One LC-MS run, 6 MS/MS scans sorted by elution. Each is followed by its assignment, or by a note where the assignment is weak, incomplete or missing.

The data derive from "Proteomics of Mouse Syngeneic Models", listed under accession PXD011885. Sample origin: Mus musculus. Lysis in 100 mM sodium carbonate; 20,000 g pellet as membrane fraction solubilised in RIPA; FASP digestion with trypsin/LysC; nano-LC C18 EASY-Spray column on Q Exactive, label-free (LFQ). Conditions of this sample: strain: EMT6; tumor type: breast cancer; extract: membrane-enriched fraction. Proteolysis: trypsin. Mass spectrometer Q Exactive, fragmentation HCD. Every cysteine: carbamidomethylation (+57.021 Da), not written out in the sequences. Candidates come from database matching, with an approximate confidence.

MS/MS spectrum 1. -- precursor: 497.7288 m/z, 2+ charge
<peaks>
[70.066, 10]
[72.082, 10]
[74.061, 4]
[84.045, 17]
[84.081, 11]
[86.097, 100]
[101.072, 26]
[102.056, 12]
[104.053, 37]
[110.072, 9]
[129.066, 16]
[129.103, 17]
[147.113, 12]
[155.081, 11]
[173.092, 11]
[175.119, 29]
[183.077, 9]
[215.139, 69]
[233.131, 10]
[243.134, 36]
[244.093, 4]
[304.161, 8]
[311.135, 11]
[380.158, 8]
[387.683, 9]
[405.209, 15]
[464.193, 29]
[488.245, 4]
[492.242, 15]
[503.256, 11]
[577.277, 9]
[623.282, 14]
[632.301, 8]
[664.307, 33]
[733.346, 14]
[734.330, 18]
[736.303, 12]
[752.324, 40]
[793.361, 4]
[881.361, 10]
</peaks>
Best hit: LEEMSSGNK (very high)
Monoisotopic mass: 993.4437 Da
Organism: Mus musculus
Order not shown by the fragments: S6-N8
Assignments: 147.113 is y1 +K; 405.209 is y4 +SGN; 492.242 is y5 +S; 623.282 is y6 +M; 752.324 is y7 +E; 881.361 is y8 +E; 243.134 is b2 +LE; 129.103 is y1-H2O; 215.139 is a2; 84.045 is imm. E-H2O; 84.081 is imm. K-NH3; 86.097 is imm. L/I; 102.056 is imm. E; 104.053 is imm. M

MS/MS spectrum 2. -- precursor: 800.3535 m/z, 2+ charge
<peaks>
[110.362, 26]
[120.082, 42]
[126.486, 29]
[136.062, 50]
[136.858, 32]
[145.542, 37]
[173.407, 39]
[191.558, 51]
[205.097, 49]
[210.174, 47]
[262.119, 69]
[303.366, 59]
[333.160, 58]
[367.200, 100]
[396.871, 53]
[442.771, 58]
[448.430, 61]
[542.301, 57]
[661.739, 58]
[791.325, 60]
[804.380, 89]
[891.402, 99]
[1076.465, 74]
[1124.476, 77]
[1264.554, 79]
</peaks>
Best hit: FGMTSGQSPDTSEQK (high)
Monoisotopic mass: 1598.6883 Da
Organism: Mus musculus
Order not shown by the fragments: F1-G2, T4-S5, G6-Q7, P9-K15
Assignments: 804.380 is y7; 891.402 is y8 +S; 1076.465 is y10 +GQ; 1264.554 is y12 +TS; 205.097 is b2 +FG; 120.082 is imm. F

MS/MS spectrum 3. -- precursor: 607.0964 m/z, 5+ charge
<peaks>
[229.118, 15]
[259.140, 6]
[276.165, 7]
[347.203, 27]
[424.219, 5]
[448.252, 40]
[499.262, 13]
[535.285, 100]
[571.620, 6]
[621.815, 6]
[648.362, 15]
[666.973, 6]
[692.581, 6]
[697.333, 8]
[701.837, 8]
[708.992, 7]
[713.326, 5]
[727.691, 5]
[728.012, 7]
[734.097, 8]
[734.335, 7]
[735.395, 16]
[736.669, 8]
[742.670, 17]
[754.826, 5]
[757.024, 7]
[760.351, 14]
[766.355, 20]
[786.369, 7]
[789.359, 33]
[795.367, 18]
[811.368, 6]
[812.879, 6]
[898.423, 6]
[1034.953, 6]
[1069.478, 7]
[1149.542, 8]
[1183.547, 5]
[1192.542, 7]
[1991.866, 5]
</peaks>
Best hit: VETVNREPLTMHSDREDDTASISTATR (high)
Monoisotopic mass: 3030.4313 Da
Organism: Mus musculus
Order not shown by the fragments: V1-E2, T3-H12, S13-D18, T26-R27
Assignments: 276.165 is y2 +TR; 347.203 is y3 +A; 448.252 is y4 +T; 535.285 is y5 +S; 648.362 is y6 +I; 735.395 is y7 +S; 812.879 is y15 2+; 229.118 is b2 +VE; 708.992 is b18 3+; 742.670 is b19 3+ +T; 766.355 is b20 3+ +A; 1192.542 is b21 2+ +S; 795.367 is b21 3+; 259.140 is y2-NH3; 760.351 is y14-H2O 2+; 1183.547 is b21-H2O 2+; 499.262 is internal-VNRE

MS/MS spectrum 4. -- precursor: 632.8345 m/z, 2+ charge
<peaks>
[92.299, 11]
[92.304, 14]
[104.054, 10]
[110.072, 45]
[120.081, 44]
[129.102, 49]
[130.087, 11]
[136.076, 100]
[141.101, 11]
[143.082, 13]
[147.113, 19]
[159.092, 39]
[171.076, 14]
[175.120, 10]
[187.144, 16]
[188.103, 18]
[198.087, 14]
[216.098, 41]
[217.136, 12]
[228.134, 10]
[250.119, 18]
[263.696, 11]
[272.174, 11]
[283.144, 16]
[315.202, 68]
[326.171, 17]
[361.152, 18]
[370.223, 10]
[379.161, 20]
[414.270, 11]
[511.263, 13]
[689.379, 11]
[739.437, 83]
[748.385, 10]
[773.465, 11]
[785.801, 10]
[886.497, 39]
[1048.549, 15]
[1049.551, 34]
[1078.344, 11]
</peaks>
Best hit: NTYFPLDVPAK (very high)
Monoisotopic mass: 1263.6499 Da
Organism: Mus musculus
Order not shown by the fragments: N1-T2, P5-D7, P9-A10
Assignments: 147.113 is y1 +K; 315.202 is y3 +PA; 414.270 is y4 +V; 739.437 is y7 +PLD; 370.223 is y7 2+; 886.497 is y8 +F; 216.098 is b2 +NT; 379.161 is b3 +Y; 129.102 is y1-H2O; 130.087 is y1-NH3; 198.087 is b2-H2O; 361.152 is b3-H2O; 188.103 is a2; 326.171 is internal-PLD; 120.081 is imm. F; 136.076 is imm. Y

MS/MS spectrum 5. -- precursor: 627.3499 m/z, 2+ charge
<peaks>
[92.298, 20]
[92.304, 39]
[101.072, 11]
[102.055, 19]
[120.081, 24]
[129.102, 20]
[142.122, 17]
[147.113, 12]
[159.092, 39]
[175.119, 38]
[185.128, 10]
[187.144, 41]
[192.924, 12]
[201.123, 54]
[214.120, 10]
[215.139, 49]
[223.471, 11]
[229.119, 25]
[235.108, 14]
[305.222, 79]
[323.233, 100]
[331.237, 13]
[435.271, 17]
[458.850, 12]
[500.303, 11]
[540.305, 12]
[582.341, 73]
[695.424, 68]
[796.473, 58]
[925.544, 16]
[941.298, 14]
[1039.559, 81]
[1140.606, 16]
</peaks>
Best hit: LTDQTLFFLR (very high)
Monoisotopic mass: 1252.6816 Da
Organism: Mus musculus
Order not shown by the fragments: D3-Q4, F8-L9
Assignments: 175.119 is y1 +R; 435.271 is y3 +FL; 582.341 is y4 +F; 695.424 is y5 +L; 796.473 is y6 +T; 1039.559 is y8 +DQ; 1140.606 is y9 +T; 215.139 is b2 +LT; 187.144 is a2; 101.072 is imm. Q; 120.081 is imm. F

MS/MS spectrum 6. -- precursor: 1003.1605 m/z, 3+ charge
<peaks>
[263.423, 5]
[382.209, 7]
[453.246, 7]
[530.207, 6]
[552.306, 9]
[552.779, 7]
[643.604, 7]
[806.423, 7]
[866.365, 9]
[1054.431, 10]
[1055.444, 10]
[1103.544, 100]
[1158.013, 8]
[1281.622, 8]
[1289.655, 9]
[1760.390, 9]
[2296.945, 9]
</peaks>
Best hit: EMAEEYLGMPVANAVISVPAEFDLQQR (low)
Assignments: 806.423 is y6; 1103.544 is y9 +PAE; 1289.655 is y11 +SV; 866.365 is b7; 1054.431 is b9 +GM; 382.209 is internal-PVAN; 453.246 is internal-PVANA